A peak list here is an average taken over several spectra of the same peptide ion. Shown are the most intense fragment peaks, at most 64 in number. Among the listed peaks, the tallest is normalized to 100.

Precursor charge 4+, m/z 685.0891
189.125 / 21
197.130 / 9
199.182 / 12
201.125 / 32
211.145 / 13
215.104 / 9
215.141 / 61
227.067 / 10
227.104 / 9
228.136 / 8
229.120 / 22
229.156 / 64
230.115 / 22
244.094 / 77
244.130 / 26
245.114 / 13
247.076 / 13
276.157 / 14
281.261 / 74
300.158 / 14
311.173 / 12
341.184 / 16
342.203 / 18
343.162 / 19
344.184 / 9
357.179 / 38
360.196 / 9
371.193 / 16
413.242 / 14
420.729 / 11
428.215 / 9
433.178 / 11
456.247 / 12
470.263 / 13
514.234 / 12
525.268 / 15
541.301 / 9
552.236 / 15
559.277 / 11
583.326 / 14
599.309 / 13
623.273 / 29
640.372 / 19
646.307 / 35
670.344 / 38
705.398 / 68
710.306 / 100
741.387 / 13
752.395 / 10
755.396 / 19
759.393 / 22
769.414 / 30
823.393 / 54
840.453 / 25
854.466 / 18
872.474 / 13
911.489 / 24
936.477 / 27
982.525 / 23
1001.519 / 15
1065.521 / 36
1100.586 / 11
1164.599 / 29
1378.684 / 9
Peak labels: 276.16 y2 +EK, 552.24 y4 +M[Oxidation]E, 623.27 y5 +A, 710.31 y6 +S, 823.39 y7 +I, 936.48 y8 +L, 1065.52 y9 +E, 1164.60 y10 +V, 1378.68 y12 +DV, 244.09 b2 +DQ, 357.18 b3 +I, 470.26 b4 +I, 599.31 b5 +E, 670.34 b6 +A, 769.41 b7 +V, 840.45 b8 +A, 911.49 b9 +A, 559.28 y5-CH4SO, 646.31 y6-CH4SO, 759.39 y7-CH4SO, 872.47 y8-CH4SO, 1001.52 y9-CH4SO, 1100.59 y10-CH4SO, 227.07 b2-NH3, 300.16 internal EAV, 342.20 internal VEL, 371.19 internal EAVA, 413.24 internal IEAV, 433.18 internal SVMD
Putative peptide: DQIIEAVAAMSVMDVVELISAM[Oxidation]EEK
Estimated confidence: 99%
Formula: C116H197N27O42S3
Intensity explained: 51%
Bond coverage: 17 of 24
Taxon: Escherichia coli
Order not fixed by the main ion series: D1-Q2, M10-M13, D14-V15, M22-E23, E24-K25

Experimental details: Sampled organism(s): Escherichia coli. Fragmentation: HCD.